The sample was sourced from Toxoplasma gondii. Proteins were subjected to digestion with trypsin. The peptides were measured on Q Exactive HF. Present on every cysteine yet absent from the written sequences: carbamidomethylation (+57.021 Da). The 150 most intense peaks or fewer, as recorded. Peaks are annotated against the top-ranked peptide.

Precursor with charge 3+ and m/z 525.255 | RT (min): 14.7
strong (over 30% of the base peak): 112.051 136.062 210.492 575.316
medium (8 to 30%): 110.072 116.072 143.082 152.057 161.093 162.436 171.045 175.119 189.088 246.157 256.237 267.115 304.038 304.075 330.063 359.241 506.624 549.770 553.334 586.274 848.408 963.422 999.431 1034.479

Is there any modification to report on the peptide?
No.

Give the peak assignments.
* 575.316 = y5
* 175.119 = y1
* 359.241 = y3
* 189.088 = b2
* 586.274 = y11^2
* 110.072 = imm. H
* 1034.479 = y10
* 161.093 = a2
* 246.157 = y2
* 848.408 = y8
* 999.431 = b10

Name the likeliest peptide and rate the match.
  STITHADGSESEIAR (prob. 99%)

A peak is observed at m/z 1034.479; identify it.
The ion y10 gives the peak at m/z 1034.479; it corresponds to the last 10 residues (ADGSESEIAR), charge 1+.

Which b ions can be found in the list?
b2 and b10.

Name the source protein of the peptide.
Alveolin domain containing intermediate filament IMC7 (IMC7, S8GJM7), residues 90 to 104.